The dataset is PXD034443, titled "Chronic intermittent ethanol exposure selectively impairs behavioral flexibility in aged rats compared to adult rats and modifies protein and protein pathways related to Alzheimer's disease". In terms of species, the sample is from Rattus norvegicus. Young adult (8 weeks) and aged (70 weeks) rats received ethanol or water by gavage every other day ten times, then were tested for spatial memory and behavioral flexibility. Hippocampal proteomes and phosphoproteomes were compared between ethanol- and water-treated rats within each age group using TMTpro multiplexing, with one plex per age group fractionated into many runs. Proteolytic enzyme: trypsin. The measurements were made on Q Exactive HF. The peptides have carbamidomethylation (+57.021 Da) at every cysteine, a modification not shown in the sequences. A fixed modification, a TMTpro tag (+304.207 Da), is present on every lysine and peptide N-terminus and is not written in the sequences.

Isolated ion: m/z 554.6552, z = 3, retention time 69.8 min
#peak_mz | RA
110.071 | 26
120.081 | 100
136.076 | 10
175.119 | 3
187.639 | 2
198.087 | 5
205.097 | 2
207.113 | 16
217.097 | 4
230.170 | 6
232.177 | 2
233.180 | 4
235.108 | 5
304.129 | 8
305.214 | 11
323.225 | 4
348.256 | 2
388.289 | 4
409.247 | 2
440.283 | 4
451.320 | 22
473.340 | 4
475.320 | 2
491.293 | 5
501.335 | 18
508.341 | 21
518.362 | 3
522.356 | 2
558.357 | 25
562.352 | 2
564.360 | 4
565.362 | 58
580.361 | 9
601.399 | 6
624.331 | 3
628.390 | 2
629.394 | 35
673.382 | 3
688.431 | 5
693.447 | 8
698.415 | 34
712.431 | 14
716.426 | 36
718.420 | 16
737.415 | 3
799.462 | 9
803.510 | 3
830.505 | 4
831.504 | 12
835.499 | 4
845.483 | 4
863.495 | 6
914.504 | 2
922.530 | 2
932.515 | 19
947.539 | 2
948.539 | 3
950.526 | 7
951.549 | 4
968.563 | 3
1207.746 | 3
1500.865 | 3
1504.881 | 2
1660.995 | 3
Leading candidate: PVGASFSFGGK - confident
PTMs: only the fixed ones; Formula: C65[13C]14H122N14[15N]4O20; Calculated monoisotopic mass: 1660.9434 Da; Share of listed intensity explained: 72%; Backbone bonds with an ion: 9 of 10; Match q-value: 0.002; Protein: Protein transport protein Sec31A (Sec31a, Q9Z2Q1); Protein positions: 393-403; Species: Rattus norvegicus; Order not shown by the fragments: P1-V2
Annotated peaks:
m/z 120.08: immonium F
m/z 565.36: y3
m/z 716.43: b5
m/z 629.39: b4
m/z 698.42: b5-H2O
m/z 558.36: b3
m/z 451.32: y1
m/z 508.34: y2
m/z 932.52: b7-H2O
m/z 501.34: b2
m/z 207.11: internal SF-CO
m/z 712.43: y4
m/z 305.21: cleaved tag
m/z 799.46: y5
m/z 950.53: b7
m/z 601.40: a4
m/z 863.50: b6
m/z 235.11: internal SF
m/z 688.43: a5
m/z 217.10: internal SF-H2O
m/z 845.48: b6-H2O
m/z 835.50: a6
m/z 473.34: a2
m/z 922.53: a7
m/z 205.10: internal FG